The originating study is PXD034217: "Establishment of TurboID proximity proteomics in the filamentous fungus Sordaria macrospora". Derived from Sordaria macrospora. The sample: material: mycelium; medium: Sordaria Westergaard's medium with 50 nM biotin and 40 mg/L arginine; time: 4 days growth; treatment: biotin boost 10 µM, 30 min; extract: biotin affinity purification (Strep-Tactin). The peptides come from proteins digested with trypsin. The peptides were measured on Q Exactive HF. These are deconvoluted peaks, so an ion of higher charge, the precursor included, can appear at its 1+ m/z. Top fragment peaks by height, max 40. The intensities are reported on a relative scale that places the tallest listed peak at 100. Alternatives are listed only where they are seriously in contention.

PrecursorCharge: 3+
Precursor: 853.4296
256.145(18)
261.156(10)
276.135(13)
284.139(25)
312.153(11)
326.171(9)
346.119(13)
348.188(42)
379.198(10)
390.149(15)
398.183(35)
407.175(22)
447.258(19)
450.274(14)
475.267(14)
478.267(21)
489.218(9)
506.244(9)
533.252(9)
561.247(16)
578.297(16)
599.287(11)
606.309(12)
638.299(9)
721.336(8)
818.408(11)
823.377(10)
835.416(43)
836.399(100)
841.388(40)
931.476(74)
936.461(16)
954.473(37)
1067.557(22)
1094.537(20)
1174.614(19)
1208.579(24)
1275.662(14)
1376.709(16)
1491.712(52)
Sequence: EPLGVC(cam)GQIIPWNYPLDMAAWK
How sure: 0.90
Monoisotopic mass: 2557.2498 Da | Share of listed intensity explained: 56% | Bond coverage: 9 of 21 | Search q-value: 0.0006 | Neutral mass: 2557.267 Da | Residues the ladder does not order: E1-Q8, P11-W12, P15-L16, A19-K22
Marked peaks: 475.267 y4, 606.309 y5, 721.336 y6, 931.476 y8, 1094.537 y9, 1208.579 y10, 1491.712 y12, 841.388 b8, 954.473 b9, 1067.557 b10, 379.198 b4-18, 478.267 b5-18, 638.299 b6-18, 823.377 b8-18, 936.461 b9-18, 256.145 int(PW-28), 284.139 int(PW), 326.171 int(PLD), 346.119 int(C(cam)GQ), 398.183 int(PWN), 561.247 int(PWNY), 599.287 int(PLDMAA)